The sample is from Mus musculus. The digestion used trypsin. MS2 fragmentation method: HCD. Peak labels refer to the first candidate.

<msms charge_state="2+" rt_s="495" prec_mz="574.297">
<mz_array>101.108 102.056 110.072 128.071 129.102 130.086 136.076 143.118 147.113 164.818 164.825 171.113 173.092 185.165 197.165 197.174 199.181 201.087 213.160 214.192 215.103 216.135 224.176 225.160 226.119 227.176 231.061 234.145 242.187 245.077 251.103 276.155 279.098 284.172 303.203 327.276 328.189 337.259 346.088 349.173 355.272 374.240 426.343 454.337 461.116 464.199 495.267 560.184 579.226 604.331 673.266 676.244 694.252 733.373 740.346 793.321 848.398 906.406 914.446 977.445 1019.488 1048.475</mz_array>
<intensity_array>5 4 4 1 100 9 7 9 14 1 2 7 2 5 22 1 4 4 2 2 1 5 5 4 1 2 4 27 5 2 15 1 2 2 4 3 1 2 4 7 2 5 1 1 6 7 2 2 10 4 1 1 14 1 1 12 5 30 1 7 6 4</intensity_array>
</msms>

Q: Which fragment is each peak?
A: 101.108 a1, 129.102 y1-H2O, 130.086 y1-NH3, 147.113 y1, 185.165 int(IV-CO), 199.181 int(II-CO), 213.160 int(IV), 214.192 a2, 215.103 int(VD), 216.135 y2-H2O, 224.176 b2-H2O, 225.160 b2-NH3, 227.176 int(II), 231.061 int(DD), 234.145 y2, 242.187 b2, 327.276 a3, 328.189 int(IVD), 337.259 b3-H2O, 346.088 int(DDD), 349.173 y3, 355.272 b3, 426.343 a4, 454.337 b4, 461.116 int(DDDD), 464.199 y4, 579.226 y5, 676.244 y6-H2O, 694.252 y6, 793.321 y7, 906.406 y8, 914.446 b8, 1019.488 y9

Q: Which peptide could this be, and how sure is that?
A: KIIVDDDDSK - 0.99
Likely interfering peptide: VAEDETEAGVK/2 at m/z 574.28, with 171.113 b2, 303.203 y3, 374.240 y4, 604.331 y6, 733.373 y7, 848.398 y8, 977.445 y9, 1048.475 y10